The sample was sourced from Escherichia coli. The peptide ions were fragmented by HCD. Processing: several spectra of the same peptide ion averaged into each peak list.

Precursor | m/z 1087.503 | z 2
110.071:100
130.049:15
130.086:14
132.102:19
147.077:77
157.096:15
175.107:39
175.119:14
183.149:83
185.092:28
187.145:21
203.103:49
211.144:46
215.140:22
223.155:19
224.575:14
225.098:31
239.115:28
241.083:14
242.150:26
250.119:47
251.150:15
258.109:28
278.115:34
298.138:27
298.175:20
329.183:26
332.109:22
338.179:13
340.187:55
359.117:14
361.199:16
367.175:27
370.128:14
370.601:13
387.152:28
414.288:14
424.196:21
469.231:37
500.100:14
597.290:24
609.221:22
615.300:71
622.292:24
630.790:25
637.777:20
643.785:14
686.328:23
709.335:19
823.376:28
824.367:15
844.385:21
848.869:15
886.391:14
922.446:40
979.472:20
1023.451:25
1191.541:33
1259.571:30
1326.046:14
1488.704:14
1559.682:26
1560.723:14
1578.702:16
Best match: THGAGPTSNVGPDPEAAPIEEQ, 99%
Backbone bonds with an ion: 13 of 21; From protein: Catalase-peroxidase (katG, P13029); Protein positions: 272-293; Species: Escherichia coli
Peak annotations: immonium H at 110.071; y1-NH3 at 130.049; y1 at 147.077; internal VG at 157.096; internal PI-CO at 183.149; internal PI at 211.144; b2 at 239.115; y2-H2O at 258.109; internal PEA at 298.138; internal PIE at 340.187; b4 at 367.175; y3-H2O at 387.152; b5 at 424.196; internal PIEE at 469.231; y5-H2O at 597.290; y5 at 615.300; b7 at 622.292; y6 at 686.328; b8 at 709.335; b9 at 823.376; b9 13C at 824.367; y8 at 886.391; b10 at 922.446; b11 at 979.472; b13 at 1191.541; b16 at 1488.704; b17 at 1559.682